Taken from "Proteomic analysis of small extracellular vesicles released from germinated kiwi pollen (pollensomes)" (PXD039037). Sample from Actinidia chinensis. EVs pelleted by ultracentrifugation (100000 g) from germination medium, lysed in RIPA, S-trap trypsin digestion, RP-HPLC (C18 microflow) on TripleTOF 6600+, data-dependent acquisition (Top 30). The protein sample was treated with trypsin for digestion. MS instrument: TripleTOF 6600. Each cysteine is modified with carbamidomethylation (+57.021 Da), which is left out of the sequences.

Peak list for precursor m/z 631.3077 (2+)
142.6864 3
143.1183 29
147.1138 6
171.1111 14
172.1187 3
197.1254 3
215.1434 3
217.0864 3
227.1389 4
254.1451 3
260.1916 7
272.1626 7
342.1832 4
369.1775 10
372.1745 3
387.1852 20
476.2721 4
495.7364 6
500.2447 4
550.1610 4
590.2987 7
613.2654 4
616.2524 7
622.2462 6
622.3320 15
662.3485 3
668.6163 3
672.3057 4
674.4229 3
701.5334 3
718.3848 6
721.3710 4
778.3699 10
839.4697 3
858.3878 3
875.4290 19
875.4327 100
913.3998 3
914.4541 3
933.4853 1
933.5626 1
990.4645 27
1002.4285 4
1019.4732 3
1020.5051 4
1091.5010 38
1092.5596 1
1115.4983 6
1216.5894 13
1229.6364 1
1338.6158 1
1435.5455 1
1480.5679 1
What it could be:
1. GITDPGMNTDIK | 0.99
Chemical formula: C52H88N14O20S
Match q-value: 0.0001
Protein's organism: Actinidia chinensis
Assigned peaks: 147.1138 -> y1 | 476.2721 -> y4 | 778.3699 -> y7 | 875.4290 -> y8 | 990.4645 -> y9 | 495.7364 -> y9 2+ | 1091.5010 -> y10 | 171.1111 -> b2 | 272.1626 -> b3 | 387.1852 -> b4 | 672.3057 -> b7 | 1002.4285 -> b10 | 1115.4983 -> b11 | 858.3878 -> y8-NH3 | 254.1451 -> b3-H2O | 369.1775 -> b4-H2O | 143.1183 -> a2